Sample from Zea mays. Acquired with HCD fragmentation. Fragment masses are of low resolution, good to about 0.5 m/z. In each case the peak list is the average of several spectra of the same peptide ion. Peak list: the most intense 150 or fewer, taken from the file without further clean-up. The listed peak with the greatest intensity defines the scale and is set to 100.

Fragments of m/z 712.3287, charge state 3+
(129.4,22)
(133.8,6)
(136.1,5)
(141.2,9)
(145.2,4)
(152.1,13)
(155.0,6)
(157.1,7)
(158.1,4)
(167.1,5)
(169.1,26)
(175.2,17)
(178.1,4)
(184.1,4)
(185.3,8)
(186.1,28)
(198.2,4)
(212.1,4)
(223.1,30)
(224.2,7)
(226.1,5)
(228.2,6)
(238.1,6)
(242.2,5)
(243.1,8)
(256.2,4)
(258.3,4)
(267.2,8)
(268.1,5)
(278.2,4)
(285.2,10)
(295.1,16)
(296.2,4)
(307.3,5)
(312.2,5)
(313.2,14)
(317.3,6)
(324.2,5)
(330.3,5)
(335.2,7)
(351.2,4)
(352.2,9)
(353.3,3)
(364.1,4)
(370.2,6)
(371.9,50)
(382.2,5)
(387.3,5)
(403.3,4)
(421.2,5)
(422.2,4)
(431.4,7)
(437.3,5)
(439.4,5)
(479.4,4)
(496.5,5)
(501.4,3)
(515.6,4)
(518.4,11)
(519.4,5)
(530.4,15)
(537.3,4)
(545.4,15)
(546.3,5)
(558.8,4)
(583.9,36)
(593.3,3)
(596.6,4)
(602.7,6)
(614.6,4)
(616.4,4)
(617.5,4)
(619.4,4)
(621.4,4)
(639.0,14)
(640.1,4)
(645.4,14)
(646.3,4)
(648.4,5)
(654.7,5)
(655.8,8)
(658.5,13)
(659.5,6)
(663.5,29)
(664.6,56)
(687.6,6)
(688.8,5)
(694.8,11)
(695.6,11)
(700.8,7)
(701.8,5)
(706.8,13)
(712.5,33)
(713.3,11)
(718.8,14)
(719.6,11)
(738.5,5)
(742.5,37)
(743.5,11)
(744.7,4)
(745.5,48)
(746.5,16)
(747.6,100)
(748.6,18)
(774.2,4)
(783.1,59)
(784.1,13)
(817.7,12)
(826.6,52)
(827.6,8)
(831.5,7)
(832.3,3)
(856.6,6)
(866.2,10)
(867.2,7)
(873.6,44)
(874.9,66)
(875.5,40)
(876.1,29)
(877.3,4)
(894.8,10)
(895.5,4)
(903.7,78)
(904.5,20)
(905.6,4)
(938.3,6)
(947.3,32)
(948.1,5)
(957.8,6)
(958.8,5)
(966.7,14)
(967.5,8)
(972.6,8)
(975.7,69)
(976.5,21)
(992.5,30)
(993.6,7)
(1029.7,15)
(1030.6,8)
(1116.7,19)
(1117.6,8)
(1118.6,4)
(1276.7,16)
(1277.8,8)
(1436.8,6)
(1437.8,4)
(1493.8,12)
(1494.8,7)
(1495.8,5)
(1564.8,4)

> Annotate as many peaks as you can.
y1 = 175.2, y3 = 317.3, y4 = 431.4, y5 = 545.4, y6 = 658.5, y7 = 745.5, y8 = 873.6, y9 = 972.6, y10 = 1029.7, y11 = 1116.7, y12 = 1276.7, y12++ = 639.0, y13 = 1436.8, y13++ = 718.8, y14 = 1493.8, y14++ = 747.6, y15 = 1564.8, y15++ = 783.1, y16++ = 826.6, y17++ = 874.9, y17+++ = 583.9, y18++ = 903.7, y19++ = 947.3, y20++ = 975.7, b2 = 186.1, b3 = 243.1, b4 = 330.3, b5 = 387.3, y17-H2O++ = 866.2, y20-H2O++ = 966.7, b2-NH3 = 169.1, b4-H2O = 312.2, b4-NH3 = 313.2, y5 13C = 546.3, y6 13C = 659.5, y7 13C = 746.5, y10 13C = 1030.6, y11 13C = 1117.6, y12 13C = 1277.8, y13 13C = 1437.8, y14 13C = 1494.8

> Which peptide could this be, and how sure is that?
GQGSGPSAGC(+57.02)C(+57.02)SGVKSLNNAAR - very strong

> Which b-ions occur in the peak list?
b2, b3, b4 and b5.

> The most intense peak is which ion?
The annotation at m/z 747.6 is y14++, which stands for the last 14 residues (GCCSGVKSLNNAAR), charge 2+.

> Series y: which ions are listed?
y1, y3, y4, y5, y6, y7, y8, y9, y10, y11, y12, y13, y14, y15, y16, y17, y18, y19 and y20.